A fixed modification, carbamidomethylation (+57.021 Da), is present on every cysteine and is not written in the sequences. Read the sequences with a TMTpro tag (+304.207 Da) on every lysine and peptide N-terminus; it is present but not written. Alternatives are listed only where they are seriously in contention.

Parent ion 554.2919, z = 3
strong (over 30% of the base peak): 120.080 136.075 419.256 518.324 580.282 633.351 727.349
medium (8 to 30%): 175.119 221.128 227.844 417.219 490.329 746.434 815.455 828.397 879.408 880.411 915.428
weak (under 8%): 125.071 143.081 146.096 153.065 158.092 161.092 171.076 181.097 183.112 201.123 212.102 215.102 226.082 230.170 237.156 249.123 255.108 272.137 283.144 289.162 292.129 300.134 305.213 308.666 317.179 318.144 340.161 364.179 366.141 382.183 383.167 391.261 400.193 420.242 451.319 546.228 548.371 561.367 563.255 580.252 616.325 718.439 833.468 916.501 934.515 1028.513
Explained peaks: y1 +R at 175.119, y2 +N at 289.162, y3 +Q at 417.219, y4 +Y at 580.282, y5 +F at 727.349, y5 2+ at 364.179, y6 +T at 828.397, y7 +S at 915.428, y8 +L at 1028.513, b1 +N at 419.256, b2 +V at 518.324, b3 +D at 633.351, b4 +L at 746.434, b5 +S at 833.468, b6 +T at 934.515, y1-NH3 at 158.092, y2-NH3 at 272.137, y3-NH3 at 400.193, y4-NH3 at 563.255, b3-NH3 at 616.325, b5-H2O at 815.455, b6-H2O at 916.501, a1 at 391.261, a2 at 490.329, a4 at 718.439, internal LS-H2O at 183.112, internal LS at 201.123, internal VD at 215.102, internal TF-CO at 221.128, internal TF at 249.123, internal YQ at 292.129, imm F at 120.080, imm Y at 136.075, whole tag at 305.213
First choice: NVDLSTFYQNR (confidence 99%)
Formula: C67[13C]7H114N18[15N]2O23
Calculated mass: 1659.8541 Da
Precursor error: -0.2 ppm
Intensity explained: 81%
Cleavages seen: 10 of 10
Protein: Mitochondrial import receptor subunit TOM70 (TOMM70, O94826)
Protein positions: 149-159
Measured neutral mass: 1659.854 Da

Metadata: The material is from Homo sapiens. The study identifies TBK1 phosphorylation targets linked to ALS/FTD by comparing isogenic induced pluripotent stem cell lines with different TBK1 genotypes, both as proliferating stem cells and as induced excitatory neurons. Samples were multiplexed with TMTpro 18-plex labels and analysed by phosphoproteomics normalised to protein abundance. Conditions of this sample: method: TMTpro 18-plex, Orbitrap HCD MS2. Proteins were digested with trypsin. Fragmentation | HCD.